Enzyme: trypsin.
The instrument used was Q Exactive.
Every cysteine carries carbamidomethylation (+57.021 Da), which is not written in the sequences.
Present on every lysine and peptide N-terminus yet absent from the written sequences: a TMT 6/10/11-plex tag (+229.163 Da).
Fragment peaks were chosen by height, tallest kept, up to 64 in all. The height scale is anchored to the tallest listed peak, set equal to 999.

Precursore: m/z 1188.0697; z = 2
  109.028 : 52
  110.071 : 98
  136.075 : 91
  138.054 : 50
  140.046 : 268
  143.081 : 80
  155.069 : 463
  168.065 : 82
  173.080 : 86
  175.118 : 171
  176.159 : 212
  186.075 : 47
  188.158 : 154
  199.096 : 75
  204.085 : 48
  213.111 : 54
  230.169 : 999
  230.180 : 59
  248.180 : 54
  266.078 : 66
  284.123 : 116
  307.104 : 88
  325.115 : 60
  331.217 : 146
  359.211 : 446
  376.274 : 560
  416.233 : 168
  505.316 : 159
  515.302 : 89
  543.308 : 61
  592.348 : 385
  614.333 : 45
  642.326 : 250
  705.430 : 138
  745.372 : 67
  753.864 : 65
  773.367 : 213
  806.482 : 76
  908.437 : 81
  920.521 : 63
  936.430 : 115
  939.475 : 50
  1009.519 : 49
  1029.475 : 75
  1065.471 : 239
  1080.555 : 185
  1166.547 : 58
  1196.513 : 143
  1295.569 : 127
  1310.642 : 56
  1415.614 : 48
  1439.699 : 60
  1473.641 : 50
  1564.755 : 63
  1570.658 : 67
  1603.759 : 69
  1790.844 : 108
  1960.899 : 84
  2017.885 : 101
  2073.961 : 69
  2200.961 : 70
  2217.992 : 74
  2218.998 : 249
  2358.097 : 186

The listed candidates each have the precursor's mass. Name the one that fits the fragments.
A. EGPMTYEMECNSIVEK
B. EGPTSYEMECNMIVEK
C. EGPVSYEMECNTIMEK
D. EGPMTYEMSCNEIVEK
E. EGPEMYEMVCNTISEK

Selected: E, EGPEMYEMVCNTISEK. b and y ions matched: 6 for A, 5 for B, 4 for C, 6 for D and 16 for E.

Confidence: almost certain, 99%
Peak labels: 136.08 imm(Y); 230.17 intact tag; 284.12 int. GPE; 331.22 a1; 359.21 b1; 376.27 y1; 416.23 b2; 505.32 y2; 592.35 y3; 614.33 a4; 642.33 b4; 705.43 y4; 745.37 a5; 773.37 b5; 806.48 y5; 908.44 a6; 920.52 y6; 936.43 b6; 1065.47 b7; 1080.56 y7; 1196.51 b8; 1295.57 b9; 1439.70 y10